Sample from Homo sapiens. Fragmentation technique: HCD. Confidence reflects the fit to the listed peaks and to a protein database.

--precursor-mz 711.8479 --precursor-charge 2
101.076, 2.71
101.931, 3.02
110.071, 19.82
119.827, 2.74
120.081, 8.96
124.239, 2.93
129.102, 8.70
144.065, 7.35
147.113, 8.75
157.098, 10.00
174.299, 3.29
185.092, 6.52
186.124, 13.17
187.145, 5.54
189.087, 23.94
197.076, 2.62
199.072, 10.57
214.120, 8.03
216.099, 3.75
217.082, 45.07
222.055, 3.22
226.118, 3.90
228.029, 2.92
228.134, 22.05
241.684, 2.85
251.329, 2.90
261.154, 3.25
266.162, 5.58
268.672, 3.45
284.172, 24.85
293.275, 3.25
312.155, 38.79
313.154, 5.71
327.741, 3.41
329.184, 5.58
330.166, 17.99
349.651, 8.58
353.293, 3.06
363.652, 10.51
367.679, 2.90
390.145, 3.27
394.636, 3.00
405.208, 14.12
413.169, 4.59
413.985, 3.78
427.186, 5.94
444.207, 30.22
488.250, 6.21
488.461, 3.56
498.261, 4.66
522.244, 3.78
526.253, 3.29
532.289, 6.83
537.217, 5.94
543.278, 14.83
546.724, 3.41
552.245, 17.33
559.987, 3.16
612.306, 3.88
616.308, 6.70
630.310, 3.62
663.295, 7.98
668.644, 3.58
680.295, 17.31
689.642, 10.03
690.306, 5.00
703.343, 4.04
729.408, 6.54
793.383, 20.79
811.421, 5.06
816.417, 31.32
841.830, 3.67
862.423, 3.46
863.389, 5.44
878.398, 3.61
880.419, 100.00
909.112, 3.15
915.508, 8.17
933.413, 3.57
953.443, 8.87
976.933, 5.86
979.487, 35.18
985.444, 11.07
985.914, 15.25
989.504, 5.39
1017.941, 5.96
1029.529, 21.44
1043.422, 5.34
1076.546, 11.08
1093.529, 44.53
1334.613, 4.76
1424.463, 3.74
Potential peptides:
1. DTLNVSLQM[Oxidation]GSNK, very high, 99%
Modifications: oxidation on M9 | Elemental formula: C57H99N17O23S | Calculated monoisotopic mass: 1421.6820 Da | Source protein: Calponin-1 (CNN1, P51911) | Position in protein: 239-251 | Protein's organism: Homo sapiens | Precursor neutral mass: 1421.681 Da
Assigned peaks:
m/z 880.419: y8
m/z 217.082: b2
m/z 1093.529: y10
m/z 312.155: b3-18
m/z 979.487: y9
m/z 816.417: y8-64
m/z 444.207: b4
m/z 189.087: a2
m/z 228.134: int LN
m/z 1029.529: y10-64
m/z 793.383: y7
m/z 330.166: b3
m/z 552.245: y5
m/z 680.295: y6
m/z 543.278: b5
m/z 405.208: y4
m/z 186.124: int NV-28
m/z 199.072: b2-18
m/z 147.113: y1
m/z 129.102: y1-18
m/z 214.120: int NV
m/z 616.308: y6-64
m/z 427.186: b4-17
m/z 329.184: int TLN
m/z 863.389: y8-17
m/z 703.343: parent-17^2
m/z 612.306: b6-18
m/z 630.310: b6
m/z 526.253: b5-17
m/z 261.154: y2